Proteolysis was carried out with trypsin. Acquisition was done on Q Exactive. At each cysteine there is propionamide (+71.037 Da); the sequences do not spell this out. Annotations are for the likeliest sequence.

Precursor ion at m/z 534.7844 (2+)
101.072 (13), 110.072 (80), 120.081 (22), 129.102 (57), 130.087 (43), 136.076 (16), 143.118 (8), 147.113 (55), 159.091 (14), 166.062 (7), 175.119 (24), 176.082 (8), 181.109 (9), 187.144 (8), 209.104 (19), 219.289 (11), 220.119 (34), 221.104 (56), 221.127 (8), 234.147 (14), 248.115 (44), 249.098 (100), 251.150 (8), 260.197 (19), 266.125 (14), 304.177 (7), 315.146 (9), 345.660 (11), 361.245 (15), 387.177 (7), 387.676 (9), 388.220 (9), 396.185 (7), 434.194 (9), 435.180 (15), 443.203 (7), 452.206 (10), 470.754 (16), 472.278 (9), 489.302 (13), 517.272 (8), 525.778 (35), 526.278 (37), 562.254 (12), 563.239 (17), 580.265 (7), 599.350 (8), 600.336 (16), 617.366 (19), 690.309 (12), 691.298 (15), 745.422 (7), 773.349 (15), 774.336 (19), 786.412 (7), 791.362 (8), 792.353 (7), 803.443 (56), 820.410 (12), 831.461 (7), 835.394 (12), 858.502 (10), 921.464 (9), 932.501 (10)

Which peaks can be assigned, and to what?
147.113	y(1)
260.197	y(2)
361.245	y(3)
489.302	y(4)
617.366	y(5)
803.443	y(6)
470.754	y(7)^2
266.125	b(2)
452.206	b(3)
580.265	b(4)
129.102	y(1)-H2O
130.087	y(1)-NH3
472.278	y(4)-NH3
599.350	y(5)-H2O
600.336	y(5)-NH3
786.412	y(6)-NH3
248.115	b(2)-H2O
249.098	b(2)-NH3
434.194	b(3)-H2O
435.180	b(3)-NH3
562.254	b(4)-H2O
563.239	b(4)-NH3
690.309	b(5)-H2O
691.298	b(5)-NH3
345.660	b(5)-H2O^2
791.362	b(6)-H2O
396.185	b(6)-H2O^2
101.072	a(1)
525.778	p-H2O^2
315.146	WQ internal
443.203	WQQ internal
110.072	imm(H)
159.091	imm(W)
526.278	p-H2O^2 13C

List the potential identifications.
QHWQQTLK
How sure: confident
Other candidates: none close